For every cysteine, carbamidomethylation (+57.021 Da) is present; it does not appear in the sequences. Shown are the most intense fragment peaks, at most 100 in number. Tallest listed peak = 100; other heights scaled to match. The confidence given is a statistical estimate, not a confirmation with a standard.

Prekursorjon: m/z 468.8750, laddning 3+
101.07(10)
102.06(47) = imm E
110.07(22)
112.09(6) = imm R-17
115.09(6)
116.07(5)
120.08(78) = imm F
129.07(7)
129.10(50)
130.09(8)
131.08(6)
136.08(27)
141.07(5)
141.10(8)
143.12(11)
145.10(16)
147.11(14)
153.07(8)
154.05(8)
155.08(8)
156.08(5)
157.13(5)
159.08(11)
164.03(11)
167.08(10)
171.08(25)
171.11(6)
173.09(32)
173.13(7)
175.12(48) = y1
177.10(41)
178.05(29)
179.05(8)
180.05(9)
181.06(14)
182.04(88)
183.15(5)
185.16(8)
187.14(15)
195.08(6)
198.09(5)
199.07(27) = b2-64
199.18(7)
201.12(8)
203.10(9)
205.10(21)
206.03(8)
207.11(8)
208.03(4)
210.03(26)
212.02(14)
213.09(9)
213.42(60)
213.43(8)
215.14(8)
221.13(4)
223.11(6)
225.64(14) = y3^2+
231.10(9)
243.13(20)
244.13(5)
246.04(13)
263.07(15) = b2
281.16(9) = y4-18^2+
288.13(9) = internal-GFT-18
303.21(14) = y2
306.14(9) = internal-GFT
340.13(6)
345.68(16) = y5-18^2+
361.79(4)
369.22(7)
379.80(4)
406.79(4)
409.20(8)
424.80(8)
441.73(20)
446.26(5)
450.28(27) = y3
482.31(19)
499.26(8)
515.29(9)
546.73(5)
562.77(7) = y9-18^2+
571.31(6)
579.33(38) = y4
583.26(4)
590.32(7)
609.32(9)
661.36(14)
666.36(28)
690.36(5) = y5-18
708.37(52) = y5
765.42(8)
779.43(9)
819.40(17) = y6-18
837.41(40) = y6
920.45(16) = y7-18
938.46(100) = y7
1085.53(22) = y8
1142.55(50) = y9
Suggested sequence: DM[Oxidation]GFTEEEFKR, near certain, 99%
Modified residues: oxidation on M2; Elemental formula: C60H89N15O22S; Theoretical neutral mass: 1403.6027 Da; Intensity explained: 40%; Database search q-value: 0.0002; Source protein: Adenosine deaminase (ADA, P00813); Position in protein: 314-324; Protein's organism: Homo sapiens; Stretches of unproven order: D1-M2

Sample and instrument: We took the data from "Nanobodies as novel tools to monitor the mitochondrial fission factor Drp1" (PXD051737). The sample originates from Homo sapiens. Conditions of this sample: strain: HEK293; material: cell lysate pull-down (bound fraction); extract: nanotrap immunoprecipitation. enzyme=trypsin. Mass spectrometer: Q Exactive HF. Note that fragments of known charge are reported as if singly charged.